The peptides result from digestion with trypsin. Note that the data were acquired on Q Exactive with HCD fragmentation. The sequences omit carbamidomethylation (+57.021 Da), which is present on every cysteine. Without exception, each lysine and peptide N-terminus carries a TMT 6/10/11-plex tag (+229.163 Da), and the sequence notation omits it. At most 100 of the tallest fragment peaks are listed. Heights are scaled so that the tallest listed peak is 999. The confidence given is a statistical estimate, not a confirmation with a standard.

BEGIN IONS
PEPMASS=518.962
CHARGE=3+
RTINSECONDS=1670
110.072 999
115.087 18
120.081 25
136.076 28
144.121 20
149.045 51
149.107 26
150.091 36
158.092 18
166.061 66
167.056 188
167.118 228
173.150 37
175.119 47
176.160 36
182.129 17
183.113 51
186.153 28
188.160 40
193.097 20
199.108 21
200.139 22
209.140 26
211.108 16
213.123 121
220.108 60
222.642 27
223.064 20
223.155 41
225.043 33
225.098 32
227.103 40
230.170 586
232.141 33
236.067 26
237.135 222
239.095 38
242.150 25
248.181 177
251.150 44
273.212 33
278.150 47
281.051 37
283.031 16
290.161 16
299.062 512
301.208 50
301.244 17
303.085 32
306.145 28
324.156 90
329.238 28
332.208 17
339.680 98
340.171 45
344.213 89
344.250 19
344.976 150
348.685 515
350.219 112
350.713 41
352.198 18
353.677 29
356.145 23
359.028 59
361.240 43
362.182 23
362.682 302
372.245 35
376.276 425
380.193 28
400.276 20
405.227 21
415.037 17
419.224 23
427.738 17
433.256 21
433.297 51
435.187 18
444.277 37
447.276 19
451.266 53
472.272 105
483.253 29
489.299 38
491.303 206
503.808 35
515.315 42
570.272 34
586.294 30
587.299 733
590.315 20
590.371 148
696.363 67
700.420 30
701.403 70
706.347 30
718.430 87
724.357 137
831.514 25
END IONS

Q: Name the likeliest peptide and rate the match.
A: NQDHLQVDK [0.99]

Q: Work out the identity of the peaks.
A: immonium H = 110.072, b3 = 587.299, cleaved tag = 230.170, y1 = 376.276, b4(2+) = 362.682, y2 = 491.303, y3 = 590.371, b4 = 724.357, b2 = 472.272, b1 = 344.213, y4 = 718.430, y4-NH3 = 701.403, a4 = 696.363, int HL = 251.150, int HL-CO = 223.155, y4-H2O(2+) = 350.713, a2 = 444.277, b3-NH3 = 570.272, b4-H2O = 706.347, y4-H2O = 700.420, b6(2+) = 483.253, b4-H2O(2+) = 353.677, y5 = 831.514, int LQ = 242.150, b5(2+) = 419.224

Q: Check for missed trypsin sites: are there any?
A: None.

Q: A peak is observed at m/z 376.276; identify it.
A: m/z 376.276 is identified as y1, representing the last residue (K), charge 1+.

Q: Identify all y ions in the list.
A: y1, y2, y3, y4 and y5.